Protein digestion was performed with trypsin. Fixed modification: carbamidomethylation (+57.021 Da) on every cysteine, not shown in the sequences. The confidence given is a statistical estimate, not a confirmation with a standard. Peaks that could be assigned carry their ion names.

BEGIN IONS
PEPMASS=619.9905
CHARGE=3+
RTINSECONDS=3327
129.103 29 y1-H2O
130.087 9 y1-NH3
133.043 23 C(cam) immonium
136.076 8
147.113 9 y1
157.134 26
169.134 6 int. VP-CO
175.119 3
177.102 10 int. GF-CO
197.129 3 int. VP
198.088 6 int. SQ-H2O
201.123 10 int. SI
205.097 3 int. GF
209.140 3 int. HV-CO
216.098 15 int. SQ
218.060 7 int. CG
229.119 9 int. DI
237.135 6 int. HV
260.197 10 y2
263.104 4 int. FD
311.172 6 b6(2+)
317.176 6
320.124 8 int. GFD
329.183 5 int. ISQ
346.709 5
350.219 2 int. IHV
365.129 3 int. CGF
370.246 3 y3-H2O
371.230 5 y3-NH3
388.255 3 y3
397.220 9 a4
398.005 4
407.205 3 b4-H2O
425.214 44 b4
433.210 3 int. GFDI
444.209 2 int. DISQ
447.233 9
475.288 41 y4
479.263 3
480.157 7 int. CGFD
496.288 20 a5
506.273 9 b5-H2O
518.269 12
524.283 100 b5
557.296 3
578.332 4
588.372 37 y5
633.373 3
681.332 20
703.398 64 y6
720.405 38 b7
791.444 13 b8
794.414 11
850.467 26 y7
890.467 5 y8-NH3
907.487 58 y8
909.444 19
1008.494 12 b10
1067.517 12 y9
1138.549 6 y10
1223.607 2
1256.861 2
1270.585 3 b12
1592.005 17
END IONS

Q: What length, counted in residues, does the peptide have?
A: Residues: 17.

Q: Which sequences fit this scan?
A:
1. SSIHVPVACGFDISQIK (confidence 99%)
Apparently also in the isolation window: AIPDKGVNSIINHELAEADAKDLYASGAGR/5 at m/z 619.92, with y1 175.119, y5 447.233, y6 518.269, y7 681.332, y8 794.414, y9 909.444, y12 1223.607